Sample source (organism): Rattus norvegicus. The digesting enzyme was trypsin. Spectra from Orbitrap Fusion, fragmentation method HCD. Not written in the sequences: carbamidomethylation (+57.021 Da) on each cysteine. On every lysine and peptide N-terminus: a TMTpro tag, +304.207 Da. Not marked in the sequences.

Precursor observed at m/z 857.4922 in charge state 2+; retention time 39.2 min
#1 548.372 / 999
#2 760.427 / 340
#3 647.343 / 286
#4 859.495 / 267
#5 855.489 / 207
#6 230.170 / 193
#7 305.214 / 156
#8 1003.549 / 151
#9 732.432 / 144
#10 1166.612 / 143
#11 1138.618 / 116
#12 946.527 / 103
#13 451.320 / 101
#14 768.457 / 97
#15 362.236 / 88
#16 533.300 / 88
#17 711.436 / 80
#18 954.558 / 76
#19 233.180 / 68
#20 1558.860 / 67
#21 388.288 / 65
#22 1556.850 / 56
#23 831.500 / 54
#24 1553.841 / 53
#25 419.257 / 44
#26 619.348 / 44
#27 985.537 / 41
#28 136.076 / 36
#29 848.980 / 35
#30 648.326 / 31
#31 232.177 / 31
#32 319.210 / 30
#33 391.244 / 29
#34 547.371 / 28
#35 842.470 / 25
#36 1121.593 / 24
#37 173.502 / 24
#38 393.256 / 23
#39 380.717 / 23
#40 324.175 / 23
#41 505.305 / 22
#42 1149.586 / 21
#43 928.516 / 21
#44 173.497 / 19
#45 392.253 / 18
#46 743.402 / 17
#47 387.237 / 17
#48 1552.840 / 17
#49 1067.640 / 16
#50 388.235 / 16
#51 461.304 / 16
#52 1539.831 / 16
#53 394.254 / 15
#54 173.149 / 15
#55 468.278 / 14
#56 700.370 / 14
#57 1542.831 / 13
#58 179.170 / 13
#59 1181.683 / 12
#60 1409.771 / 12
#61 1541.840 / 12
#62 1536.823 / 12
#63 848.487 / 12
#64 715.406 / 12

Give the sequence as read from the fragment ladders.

Precursor m/z 857.4922, charge 2+, neutral mass 1712.970 Da.

Here is the y series, read from the C-terminus and starting from water plus a proton (19.018):
y1 451.320: +432.302 = K(+304.21)
y2 548.372: +97.052 = P
y3 711.436: +163.064 = Y
y4 768.457: +57.021 = G
y5 855.489: +87.032 = S
y6 954.558: +99.069 = V
y7 1067.640: +113.082 = L/I
y8 1181.683: +114.043 = N
Whole peptide (MH+) minus the last y ion: 532.29 = a gap that fits M + P, or N + N, after taking off the terminal +304.21 (order open)

b ions read from the N-terminal end; the starting point is a proton (1.007):
b1 362.236: +361.229 = G with the terminal +304.21
b2 419.257: +57.021 = G
b3 533.300: +114.043 = N
b4 647.343: +114.043 = N
b5 760.427: +113.084 = L/I
b6 859.495: +99.068 = V
b7 946.527: +87.032 = S
b8 1003.549: +57.022 = G
b9 1166.612: +163.063 = Y
Between the last b ion and the whole peptide (MH+ - H2O): 529.35 = a gap that fits K(+304.21) + P (order open)

The matched peptide reads GGNNLVSGYPK and has a calculated mass of 1712.971 Da. The ladders do not distinguish L from I.

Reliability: high
Fragment ions:
136.076,immonium Y
305.214,cleaved tag
362.236,b1
419.257,b2
451.320,y1
505.305,a3
533.300,b3
548.372,y2
619.348,a4
647.343,b4
711.436,y3
732.432,a5
743.402,b5-NH3
760.427,b5
768.457,y4
831.500,a6
842.470,b6-NH3
848.487,p-H2O++
848.980,p-NH3++
855.489,y5
859.495,b6
928.516,b7-H2O
946.527,b7
954.558,y6
985.537,b8-H2O
1003.549,b8
1067.640,y7
1138.618,a9
1149.586,b9-NH3
1166.612,b9
1181.683,y8